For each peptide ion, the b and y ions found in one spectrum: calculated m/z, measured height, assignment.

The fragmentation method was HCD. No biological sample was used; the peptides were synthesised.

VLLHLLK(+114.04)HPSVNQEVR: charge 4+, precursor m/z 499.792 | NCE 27
175.12 (18) y1
213.16 (24) b2
266.15 (5) y4^2
274.19 (55) y2
323.17 (3) y5^2
389.24 (2) b9^3
403.23 (55) y3
418.26 (4) b10^3
451.28 (2) b11^3
463.30 (5) b4
464.75 (31) y8^2
489.29 (13) b12^3
511.95 (2) y12^3
531.29 (34) y4
531.98 (3) b13^3
533.28 (6) y9^2
534.84 (7) b8^2
557.64 (43) y13^3
576.39 (3) b5
595.34 (100) y14^3
626.88 (12) b10^2
633.03 (81) y15^3
645.33 (15) y5
654.34 (6) y10^2
676.41 (19) b11^2
689.47 (3) b6
710.89 (16) y11^2
733.44 (36) b12^2
744.40 (6) y6
767.43 (35) y12^2
797.46 (9) b13^2
831.43 (4) y7
835.96 (9) y13^2
928.48 (8) y8
931.61 (3) b7
1068.67 (3) b8

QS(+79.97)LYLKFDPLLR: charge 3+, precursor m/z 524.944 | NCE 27
175.12 (4) y1
249.67 (37) y4^2
288.20 (9) y2
296.06 (2) b2
307.19 (4) y5^2
380.72 (2) y6^2
401.29 (10) y3
407.20 (1) b6^2
444.77 (27) y7^2
498.34 (100) y4
501.31 (25) y8^2
538.25 (6) b8^2
572.21 (4) b4
582.84 (34) y9^2
613.37 (16) y5
639.38 (9) y10^2
722.88 (3) y11^2
760.44 (25) y6
888.53 (6) y7

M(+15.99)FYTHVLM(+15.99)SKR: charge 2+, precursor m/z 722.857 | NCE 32
175.12 (100) y1
295.11 (65) b2
390.25 (25) y3
443.75 (31) y7^2
458.17 (56) b3
494.27 (30) y8^2
537.28 (18) y4
575.81 (31) y9^2
649.34 (27) y10^2
650.37 (99) y5
696.28 (22) b5
749.43 (65) y6
795.35 (27) b6
886.49 (72) y7
908.43 (14) b7
987.54 (58) y8
1150.60 (48) y9
1270.60 (9) b10

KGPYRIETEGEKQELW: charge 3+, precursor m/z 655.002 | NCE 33
186.12 (16) b2
205.10 (100) y1
301.67 (4) b5^2
318.18 (31) y2
422.74 (4) b7^2
473.26 (4) b8^2
537.78 (11) b9^2
566.29 (16) b10^2
575.28 (4) y4
602.34 (4) b5
630.81 (44) b11^2
694.86 (33) b12^2
703.38 (11) y5
758.89 (16) b13^2
759.38 (36) y12^2
823.41 (18) b14^2
844.47 (7) b7
879.95 (9) b15^2
889.44 (13) y7
917.95 (16) y15^2
1074.56 (4) b9
1131.58 (2) b10
1260.62 (7) b11

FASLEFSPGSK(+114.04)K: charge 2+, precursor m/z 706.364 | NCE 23
147.11 (12) y1
219.11 (14) b2
306.14 (22) b3
389.25 (9) y2
419.23 (6) b4
476.28 (4) y3
497.25 (4) y8^2
533.30 (4) y4
548.27 (29) b5
553.80 (11) y9^2
597.31 (53) y10^2
630.36 (90) y5
632.83 (11) y11^2
695.34 (23) b6
717.39 (76) y6
782.37 (24) b7
864.46 (100) y7
993.50 (67) y8
1106.58 (14) y9
1193.62 (22) y10
1265.62 (9) b11

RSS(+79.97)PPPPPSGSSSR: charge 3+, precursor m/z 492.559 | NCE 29
175.12 (2) y1
254.60 (6) b4^2
303.13 (46) b5^2
339.16 (3) y7^2
351.65 (8) b6^2
387.69 (15) y8^2
400.18 (2) b7^2
411.14 (4) b3
436.22 (8) y4
493.24 (7) y5
508.19 (67) b4
580.27 (12) y6
605.24 (5) b5
677.32 (100) y7
774.37 (64) y8
871.43 (9) y9

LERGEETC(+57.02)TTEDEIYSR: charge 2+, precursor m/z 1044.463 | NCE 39
175.12 (100) y1
243.13 (31) b2
262.15 (26) y2
399.24 (18) b3
425.21 (26) y3
538.30 (53) y4
585.30 (24) b5
667.34 (79) y5
714.34 (25) b6
782.37 (24) y6
815.39 (9) b7
1012.46 (17) y8
1374.58 (14) y11
1421.58 (24) b12

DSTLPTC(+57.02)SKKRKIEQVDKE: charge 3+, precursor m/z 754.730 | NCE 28
148.06 (2) y1
203.07 (2) b2
276.16 (6) y2
304.11 (8) b3
391.18 (2) y3
417.20 (2) b4
744.43 (1) y12^2
874.97 (4) y14^2
923.50 (100) y15^2
936.50 (4) b16^2
980.04 (11) y16^2
994.02 (9) b17^2
1030.56 (8) y17^2
1058.06 (2) b18^2

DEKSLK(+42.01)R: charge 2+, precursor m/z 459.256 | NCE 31
175.12 (30) y1
337.22 (28) y5^2
345.22 (9) y2
401.74 (17) y6^2
458.31 (11) y3
545.34 (100) y4
673.44 (25) y5

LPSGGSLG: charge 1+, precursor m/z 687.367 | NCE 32
189.12 (5) y2
211.14 (27) b2
276.16 (2) y3
298.18 (16) b3
355.20 (11) b4
390.20 (5) y5
412.22 (17) b5
477.23 (5) y6
499.25 (51) b6
574.28 (100) y7
612.34 (22) b7

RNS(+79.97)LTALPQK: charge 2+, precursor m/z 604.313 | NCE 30
147.11 (15) y1
271.15 (7) b2
275.17 (6) y2
372.22 (100) y3
418.70 (2) b7^2
438.15 (3) b3
485.31 (8) y4
556.35 (4) y5
652.28 (3) b5
657.39 (4) y6
723.32 (19) b6
770.48 (6) y7
836.40 (76) b7
937.48 (1) y8
1061.51 (9) b9

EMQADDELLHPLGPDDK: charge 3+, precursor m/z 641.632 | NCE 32
147.11 (21) y1
261.09 (7) b2
262.14 (34) y2
371.19 (5) y7^2
389.15 (2) b3
439.72 (14) y8^2
474.22 (8) y4
496.26 (6) y9^2
531.24 (26) y5
552.81 (11) y10^2
617.33 (14) y11^2
644.33 (12) y6
674.84 (25) y12^2
732.35 (40) y13^2
741.38 (100) y7
767.87 (46) y14^2
831.90 (7) y15^2
878.44 (22) y8
991.52 (16) y9
1104.60 (4) y10
1463.70 (2) y13

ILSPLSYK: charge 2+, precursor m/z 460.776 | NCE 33
147.11 (33) y1
227.18 (35) b2
304.18 (9) y5^2
310.18 (17) y2
314.21 (4) b3
347.69 (2) y6^2
397.21 (37) y3
510.29 (10) y4
607.34 (42) y5
694.38 (100) y6
807.46 (32) y7

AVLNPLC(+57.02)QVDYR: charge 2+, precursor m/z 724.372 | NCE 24
171.11 (23) b2
175.12 (3) y1
284.20 (16) b3
338.18 (19) y2
398.24 (18) b4
453.21 (9) y3
495.29 (2) b5
525.76 (60) y8^2
552.28 (5) y4
582.78 (31) y9^2
608.38 (3) b6
639.32 (20) y10^2
680.34 (7) y5
688.85 (1) y11^2
768.41 (2) b7
840.37 (18) y6
896.47 (1) b8
953.45 (6) y7
995.53 (2) b9
1050.50 (100) y8
1110.56 (3) b10
1164.55 (29) y9
1277.63 (10) y10